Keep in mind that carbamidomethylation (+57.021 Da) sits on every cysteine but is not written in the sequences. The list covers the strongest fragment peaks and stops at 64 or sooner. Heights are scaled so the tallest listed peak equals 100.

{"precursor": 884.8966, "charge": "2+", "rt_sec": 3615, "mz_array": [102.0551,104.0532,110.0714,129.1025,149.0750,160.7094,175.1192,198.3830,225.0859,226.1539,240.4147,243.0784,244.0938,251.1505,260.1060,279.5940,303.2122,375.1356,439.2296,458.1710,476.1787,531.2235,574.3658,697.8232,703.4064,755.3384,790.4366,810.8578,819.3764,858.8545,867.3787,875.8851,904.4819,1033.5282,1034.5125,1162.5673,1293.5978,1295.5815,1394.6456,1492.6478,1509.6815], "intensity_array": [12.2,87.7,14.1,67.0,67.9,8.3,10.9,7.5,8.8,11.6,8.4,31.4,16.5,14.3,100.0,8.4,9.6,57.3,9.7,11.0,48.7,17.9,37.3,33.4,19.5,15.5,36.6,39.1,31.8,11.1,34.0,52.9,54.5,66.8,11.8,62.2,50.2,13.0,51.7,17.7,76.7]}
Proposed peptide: MQDTMEENSESALRK
Estimated confidence: high
Could also be: none
Monoisotopic mass: 1767.7767 Da | Mass error: +1.1 ppm | Organism: Homo sapiens | Precursor neutral mass: 1767.779 Da
What each peak is: 102.06 E immonium; 104.05 M immonium; 129.10 y1-H2O; 243.08 b2-NH3; 244.09 internal-QD; 260.11 b2; 303.21 y2; 375.14 b3; 458.17 b4-H2O; 476.18 b4; 574.37 y5; 697.82 y12++; 703.41 y6; 755.34 y13++; 790.44 y7; 810.86 y14-NH3++; 819.38 y14++; 875.89 parent-H2O++; 904.48 y8; 1033.53 y9; 1162.57 y10; 1293.60 y11; 1394.65 y12; 1492.65 y13-NH3; 1509.68 y13

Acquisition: The sample derives from Homo sapiens. The digest was prepared with trypsin. Ions fragmented via HCD.